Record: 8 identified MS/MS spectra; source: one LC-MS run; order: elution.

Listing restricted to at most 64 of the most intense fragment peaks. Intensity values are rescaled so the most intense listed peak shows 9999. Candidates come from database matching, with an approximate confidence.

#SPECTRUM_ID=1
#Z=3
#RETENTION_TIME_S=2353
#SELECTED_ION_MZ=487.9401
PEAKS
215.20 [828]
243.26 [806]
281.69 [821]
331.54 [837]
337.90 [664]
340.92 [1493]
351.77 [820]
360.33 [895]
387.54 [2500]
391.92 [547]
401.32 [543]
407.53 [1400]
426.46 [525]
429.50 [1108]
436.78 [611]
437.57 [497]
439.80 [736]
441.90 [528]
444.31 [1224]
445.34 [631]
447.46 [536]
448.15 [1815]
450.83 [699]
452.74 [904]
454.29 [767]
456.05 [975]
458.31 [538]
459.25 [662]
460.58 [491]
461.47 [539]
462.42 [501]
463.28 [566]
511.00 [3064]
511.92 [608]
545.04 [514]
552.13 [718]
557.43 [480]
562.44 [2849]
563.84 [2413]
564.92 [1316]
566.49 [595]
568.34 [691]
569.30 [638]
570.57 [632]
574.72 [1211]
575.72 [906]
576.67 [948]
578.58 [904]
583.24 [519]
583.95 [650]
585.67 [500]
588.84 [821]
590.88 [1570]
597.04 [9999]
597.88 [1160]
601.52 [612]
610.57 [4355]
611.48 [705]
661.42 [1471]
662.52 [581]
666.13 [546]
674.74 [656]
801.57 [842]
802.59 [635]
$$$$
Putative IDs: {"LEAKYPVVSDGKR": "99%"}
PTMs: none; Theoretical neutral mass: 1460.7987 Da; Explained intensity: 29%; Backbone bonds with an ion: 7 of 12; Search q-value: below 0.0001; Order taken from the database: L1-E2, A3-K4, S9-D10, G11-R13
What each peak is:
360.33: y3+
562.44: y5+
281.69: y5++
661.42: y6+
331.54: y6++
429.50: y8++
511.00: y9++
610.57: y11++
407.53: y11+++
243.26: b2+
351.77: b6++
801.57: b7+
215.20: a2+
662.52: y6+ iso1

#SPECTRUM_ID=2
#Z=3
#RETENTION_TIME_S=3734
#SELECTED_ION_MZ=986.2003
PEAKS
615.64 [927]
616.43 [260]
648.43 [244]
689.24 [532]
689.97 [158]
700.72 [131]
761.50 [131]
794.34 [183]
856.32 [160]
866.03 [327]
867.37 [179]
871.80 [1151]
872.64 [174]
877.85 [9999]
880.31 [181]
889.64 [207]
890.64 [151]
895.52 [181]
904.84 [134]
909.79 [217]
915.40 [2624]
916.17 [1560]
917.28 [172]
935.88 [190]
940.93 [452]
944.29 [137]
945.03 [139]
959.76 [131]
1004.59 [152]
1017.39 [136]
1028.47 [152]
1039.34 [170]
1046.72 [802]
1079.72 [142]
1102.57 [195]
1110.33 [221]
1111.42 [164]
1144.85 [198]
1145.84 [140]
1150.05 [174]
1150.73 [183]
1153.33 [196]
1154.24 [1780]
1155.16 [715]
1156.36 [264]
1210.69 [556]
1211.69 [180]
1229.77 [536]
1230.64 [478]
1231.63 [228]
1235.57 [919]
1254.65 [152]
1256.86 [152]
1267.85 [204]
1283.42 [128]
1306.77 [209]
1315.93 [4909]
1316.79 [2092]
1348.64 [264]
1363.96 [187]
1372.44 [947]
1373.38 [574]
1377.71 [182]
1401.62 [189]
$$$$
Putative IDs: {"TIIPLISQC(+57.02)TPKVEFPQDQLTTLTGR": "90%"}
PTMs: carbamidomethylation on C9; Theoretical neutral mass: 2955.5739 Da; Explained intensity: 14%; Backbone bonds with an ion: 5 of 25; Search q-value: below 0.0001; Order taken from the database: T1-S7, Q8-T10, P11-F15, P16-D18, Q19-L20, T21-R26
What each peak is:
648.43: y6+
889.64: y8+
1229.77: y11+
615.64: y11++
915.40: y16++
1110.33: y19++
890.64: y8+ iso1
1230.64: y11+ iso1

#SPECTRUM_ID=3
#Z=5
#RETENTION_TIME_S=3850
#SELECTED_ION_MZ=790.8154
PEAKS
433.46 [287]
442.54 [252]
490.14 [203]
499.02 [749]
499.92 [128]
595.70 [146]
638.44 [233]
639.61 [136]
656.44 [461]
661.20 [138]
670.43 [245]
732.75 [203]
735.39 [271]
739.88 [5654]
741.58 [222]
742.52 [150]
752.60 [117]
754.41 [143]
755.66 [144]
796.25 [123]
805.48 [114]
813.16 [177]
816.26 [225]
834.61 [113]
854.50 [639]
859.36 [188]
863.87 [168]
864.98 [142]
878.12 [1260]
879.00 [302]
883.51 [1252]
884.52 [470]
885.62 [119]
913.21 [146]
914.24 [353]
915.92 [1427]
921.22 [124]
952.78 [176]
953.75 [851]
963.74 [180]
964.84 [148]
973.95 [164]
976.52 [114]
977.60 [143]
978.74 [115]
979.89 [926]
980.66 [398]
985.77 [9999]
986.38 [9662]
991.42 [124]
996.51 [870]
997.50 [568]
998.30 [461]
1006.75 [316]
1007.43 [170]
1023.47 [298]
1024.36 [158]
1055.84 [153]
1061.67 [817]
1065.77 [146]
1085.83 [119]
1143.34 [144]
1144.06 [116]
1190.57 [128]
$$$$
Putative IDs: {"RQGGLGSINIPLLADLNHQISKDYGVYLEDSGHTLR": "90%"}
PTMs: none; Theoretical neutral mass: 3949.0446 Da; Explained intensity: 44%; Backbone bonds with an ion: 7 of 35; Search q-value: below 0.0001; Order taken from the database: R1-S7, P11-L12, A14-D30, S31-R36
What each peak is:
670.43: y6+
878.12: y23+++
915.92: y24+++
985.77: y26+++
1023.47: y27+++
1061.67: y28+++
656.44: b7+
883.51: b9+
442.54: b9++
996.51: b10+
499.02: b10++
638.44: b7-H2O+
979.89: y26-H2O+++ or y26-NH3+++
884.52: b9+ iso1
997.50: b10+ iso1

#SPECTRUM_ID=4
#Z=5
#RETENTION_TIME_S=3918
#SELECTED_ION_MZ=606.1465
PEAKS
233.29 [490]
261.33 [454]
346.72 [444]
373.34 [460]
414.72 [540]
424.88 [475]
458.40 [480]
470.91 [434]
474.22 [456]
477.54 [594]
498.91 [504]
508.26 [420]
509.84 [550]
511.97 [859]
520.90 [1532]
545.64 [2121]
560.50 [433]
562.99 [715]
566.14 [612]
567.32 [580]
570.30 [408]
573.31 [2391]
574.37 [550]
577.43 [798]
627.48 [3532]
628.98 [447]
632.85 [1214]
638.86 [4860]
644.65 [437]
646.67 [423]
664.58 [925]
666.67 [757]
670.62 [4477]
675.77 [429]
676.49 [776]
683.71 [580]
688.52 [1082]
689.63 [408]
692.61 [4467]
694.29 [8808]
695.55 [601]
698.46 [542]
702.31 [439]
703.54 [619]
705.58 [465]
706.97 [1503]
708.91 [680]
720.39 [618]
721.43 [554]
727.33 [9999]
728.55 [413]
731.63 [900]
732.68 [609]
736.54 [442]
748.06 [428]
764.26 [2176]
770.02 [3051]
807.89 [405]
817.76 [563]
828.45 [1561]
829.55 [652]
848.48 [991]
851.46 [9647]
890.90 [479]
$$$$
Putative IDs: {"FLSQPFQVAEVFTGHLGKLVPLKETIK": "99%"}
PTMs: none; Theoretical neutral mass: 3025.7005 Da; Explained intensity: 59%; Backbone bonds with an ion: 13 of 26; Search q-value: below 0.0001; Order taken from the database: F1-L2, S3-Q4, V11-F12, G14-K18, L19-V20, L22-K27
What each peak is:
731.63: y6+
828.45: y7+
520.90: y9++
511.97: y14+++
545.64: y15+++
627.48: y17+++
670.62: y18+++
694.29: y19+++
727.33: y20+++
770.02: y21+++
851.46: y23+++
261.33: b2+
573.31: b5+
720.39: b6+
848.48: b7+
664.58: y18-H2O+++
574.37: b5+ iso1
829.55: y7+ iso1

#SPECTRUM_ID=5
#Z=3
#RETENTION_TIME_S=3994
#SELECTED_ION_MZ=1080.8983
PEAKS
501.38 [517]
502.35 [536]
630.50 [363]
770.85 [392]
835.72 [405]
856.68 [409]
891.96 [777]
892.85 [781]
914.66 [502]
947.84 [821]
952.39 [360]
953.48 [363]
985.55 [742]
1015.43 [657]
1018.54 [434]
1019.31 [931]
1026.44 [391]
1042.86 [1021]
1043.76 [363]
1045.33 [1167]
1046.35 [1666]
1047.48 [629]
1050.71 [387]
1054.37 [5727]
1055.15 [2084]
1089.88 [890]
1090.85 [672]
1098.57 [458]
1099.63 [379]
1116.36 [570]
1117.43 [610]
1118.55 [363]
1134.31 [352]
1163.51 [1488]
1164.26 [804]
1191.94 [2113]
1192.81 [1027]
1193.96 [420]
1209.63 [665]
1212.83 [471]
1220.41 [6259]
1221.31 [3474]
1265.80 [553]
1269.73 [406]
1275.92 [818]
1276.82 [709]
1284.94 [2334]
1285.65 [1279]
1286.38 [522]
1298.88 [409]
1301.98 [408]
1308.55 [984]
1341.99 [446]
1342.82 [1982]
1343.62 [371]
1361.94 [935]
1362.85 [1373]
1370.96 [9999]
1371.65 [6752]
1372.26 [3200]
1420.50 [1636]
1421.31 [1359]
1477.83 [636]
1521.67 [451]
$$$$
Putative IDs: {"DATNVGDEGGFAPNILENKEALELLKNAIGK": "99%"}
PTMs: none; Theoretical neutral mass: 3239.6674 Da; Explained intensity: 54%; Backbone bonds with an ion: 18 of 30; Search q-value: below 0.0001; Order taken from the database: T3-N4, G6-D7, P13-I15, E17-K19, E20-A21, N27-K31
What each peak is:
502.35: y5+
630.50: y6+
856.68: y8+
985.55: y9+
1098.57: y10+
1298.88: y12+
835.72: y15++
891.96: y16++
1054.37: y19++
1089.88: y20++
1163.51: y21++
1191.94: y22++
1220.41: y23++
1284.94: y24++
1370.96: y26++
1420.50: y27++
1019.31: y29+++
1042.86: y30+++
501.38: b5+
1134.31: b12+
1275.92: y24-H2O++
1046.35: b11-NH3+
1116.36: b12-H2O+
1117.43: b12-NH3+
1045.33: b11-H2O+ or y19-H2O++
1047.48: b11-NH3+ iso1
1099.63: y10+ iso1
1118.55: b12-NH3+ iso1

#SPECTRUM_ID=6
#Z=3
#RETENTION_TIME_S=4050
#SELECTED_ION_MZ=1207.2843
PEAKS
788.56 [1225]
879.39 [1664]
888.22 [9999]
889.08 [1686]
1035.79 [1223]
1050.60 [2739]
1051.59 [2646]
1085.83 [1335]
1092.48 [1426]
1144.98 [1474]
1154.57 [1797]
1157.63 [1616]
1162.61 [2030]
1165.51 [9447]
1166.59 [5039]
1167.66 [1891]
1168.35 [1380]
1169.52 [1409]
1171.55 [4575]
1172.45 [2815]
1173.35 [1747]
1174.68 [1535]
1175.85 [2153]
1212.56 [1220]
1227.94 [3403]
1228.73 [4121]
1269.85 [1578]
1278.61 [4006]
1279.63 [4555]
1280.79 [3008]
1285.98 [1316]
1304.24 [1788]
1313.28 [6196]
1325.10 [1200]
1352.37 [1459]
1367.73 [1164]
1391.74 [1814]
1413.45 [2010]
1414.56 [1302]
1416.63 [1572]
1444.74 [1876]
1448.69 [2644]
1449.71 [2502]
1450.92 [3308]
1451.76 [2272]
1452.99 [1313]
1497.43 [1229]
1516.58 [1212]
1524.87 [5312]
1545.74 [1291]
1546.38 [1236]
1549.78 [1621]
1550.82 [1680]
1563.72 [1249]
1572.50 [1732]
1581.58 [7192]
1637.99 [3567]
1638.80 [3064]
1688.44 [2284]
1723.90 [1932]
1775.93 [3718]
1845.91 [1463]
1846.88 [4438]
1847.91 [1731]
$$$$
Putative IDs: {"ISATSIFFESM(+15.99)PYKLNPQTGLIDYDQLALTAR": "90%"}
PTMs: oxidation on M11; Theoretical neutral mass: 3618.8280 Da; Explained intensity: 37%; Backbone bonds with an ion: 9 of 31; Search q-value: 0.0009; Order taken from the database: I1-F7, F8-N16, P17-Q18, Y24-L27, A28-R32
What each peak is:
1050.60: y9+
1165.51: y10+
1278.61: y11+
1391.74: y12+
1448.69: y13+
1549.78: y14+
888.22: y16++
1450.92: y25++
1845.91: b16+
1171.55: b21++
1227.94: b22++
1285.98: b23++
1545.74: b27++
1212.56: b11-H2O+
1162.61: b21-H2O++
1166.59: y10+ iso1
1449.71: y13+ iso1
1550.82: y14+ iso1

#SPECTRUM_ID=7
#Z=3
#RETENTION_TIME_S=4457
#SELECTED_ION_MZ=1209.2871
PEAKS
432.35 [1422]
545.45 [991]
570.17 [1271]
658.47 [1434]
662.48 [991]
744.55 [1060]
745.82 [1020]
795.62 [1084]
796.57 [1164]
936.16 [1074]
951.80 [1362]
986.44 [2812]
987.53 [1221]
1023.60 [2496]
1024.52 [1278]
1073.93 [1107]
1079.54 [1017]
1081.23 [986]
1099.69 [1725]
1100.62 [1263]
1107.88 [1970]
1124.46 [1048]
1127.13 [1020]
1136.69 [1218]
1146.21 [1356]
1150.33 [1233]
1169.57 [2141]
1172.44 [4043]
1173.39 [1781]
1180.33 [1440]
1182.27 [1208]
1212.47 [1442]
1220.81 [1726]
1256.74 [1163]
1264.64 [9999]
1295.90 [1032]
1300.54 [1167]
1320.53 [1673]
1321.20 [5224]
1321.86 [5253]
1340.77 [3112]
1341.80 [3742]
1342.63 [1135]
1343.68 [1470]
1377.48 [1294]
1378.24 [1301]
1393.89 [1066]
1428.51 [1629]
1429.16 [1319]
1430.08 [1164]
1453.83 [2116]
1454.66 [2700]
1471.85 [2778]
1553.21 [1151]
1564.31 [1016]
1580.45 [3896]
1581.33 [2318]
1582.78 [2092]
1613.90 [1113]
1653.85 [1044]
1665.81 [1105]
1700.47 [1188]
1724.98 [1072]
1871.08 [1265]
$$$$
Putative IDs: {"LPSGLGC(+57.02)STILSPEGSAQFAAQIFGLNNHLIWAR": "90%"}
PTMs: carbamidomethylation on C7; Theoretical neutral mass: 3624.8511 Da; Explained intensity: 37%; Backbone bonds with an ion: 16 of 33; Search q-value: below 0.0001; Order taken from the database: L1-T9, S16-Q18, F19-Q22, F24-G25, W32-R34
What each peak is:
432.35: y3+
545.45: y4+
658.47: y5+
795.62: y6+
1023.60: y8+
1136.69: y9+
1340.77: y11+
1453.83: y12+
1871.08: y16+
936.16: y16++
1079.54: y19++
1107.88: y20++
1172.44: y21++
1220.81: y22++
1264.64: y23++
1377.48: y25++
986.44: b10+
1099.69: b11+
1024.52: y8+ iso1
1100.62: b11+ iso1

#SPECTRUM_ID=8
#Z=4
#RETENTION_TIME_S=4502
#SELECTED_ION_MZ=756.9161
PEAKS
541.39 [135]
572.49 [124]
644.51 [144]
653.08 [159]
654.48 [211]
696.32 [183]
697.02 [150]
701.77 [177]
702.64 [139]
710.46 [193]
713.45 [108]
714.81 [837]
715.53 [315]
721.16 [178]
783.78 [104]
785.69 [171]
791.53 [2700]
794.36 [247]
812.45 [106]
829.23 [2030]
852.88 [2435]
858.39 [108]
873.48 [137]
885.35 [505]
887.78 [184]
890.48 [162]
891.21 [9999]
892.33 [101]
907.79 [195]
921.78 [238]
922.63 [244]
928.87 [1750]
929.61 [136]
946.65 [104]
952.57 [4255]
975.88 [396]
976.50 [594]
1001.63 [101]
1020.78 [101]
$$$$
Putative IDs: {"VAAIDALNDGELQKAIDLFTDAIKLNPR": "99%"}
PTMs: none; Theoretical neutral mass: 3023.6291 Da; Explained intensity: 82%; Backbone bonds with an ion: 8 of 27; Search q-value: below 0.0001; Order taken from the database: N8-D9, G10-R28
What each peak is:
714.81: y19+++
791.53: y21+++
829.23: y22+++
852.88: y23+++
891.21: y24+++
928.87: y25+++
952.57: y26+++
975.88: y27+++
654.48: b7+

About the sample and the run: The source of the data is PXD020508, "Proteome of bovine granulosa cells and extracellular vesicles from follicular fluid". Sample: Bos taurus. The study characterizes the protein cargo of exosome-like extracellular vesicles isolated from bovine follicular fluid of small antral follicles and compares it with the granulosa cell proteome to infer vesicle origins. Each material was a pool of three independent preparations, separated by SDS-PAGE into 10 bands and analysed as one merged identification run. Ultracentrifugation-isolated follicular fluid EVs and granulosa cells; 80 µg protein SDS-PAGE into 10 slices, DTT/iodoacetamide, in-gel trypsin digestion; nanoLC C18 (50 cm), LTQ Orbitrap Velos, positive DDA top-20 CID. Conditions of this sample: material: granulosa cells; setting: small antral follicles 3-6 mm; extract: SDS-PAGE 10 bands, in-gel trypsin digest. Digestion enzyme: trypsin. Acquisition was done on LTQ Orbitrap Velos. The fragment scans are low resolution (about ±0.5 m/z).